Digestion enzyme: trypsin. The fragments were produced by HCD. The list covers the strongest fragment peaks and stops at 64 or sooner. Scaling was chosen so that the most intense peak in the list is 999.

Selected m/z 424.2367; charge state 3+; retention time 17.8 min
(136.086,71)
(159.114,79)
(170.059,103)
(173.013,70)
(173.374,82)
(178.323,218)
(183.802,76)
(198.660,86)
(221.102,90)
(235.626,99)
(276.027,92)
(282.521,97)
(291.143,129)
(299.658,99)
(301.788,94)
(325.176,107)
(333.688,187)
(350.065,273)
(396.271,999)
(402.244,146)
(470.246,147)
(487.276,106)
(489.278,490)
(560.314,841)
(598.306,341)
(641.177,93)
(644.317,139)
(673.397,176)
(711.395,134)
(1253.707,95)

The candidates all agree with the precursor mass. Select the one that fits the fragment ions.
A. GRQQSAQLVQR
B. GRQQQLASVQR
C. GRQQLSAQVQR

Option B. The b and y ions that match come to 3 for A, 9 for B and 3 for C.

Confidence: 99%
Peaks accounted for:
235.626 → b(4)²⁺
291.143 → b(5)-NH3²⁺
299.658 → b(5)²⁺
402.244 → y(3)
470.246 → b(4)
489.278 → y(4)
560.314 → y(5)
598.306 → b(5)
673.397 → y(6)
711.395 → b(6)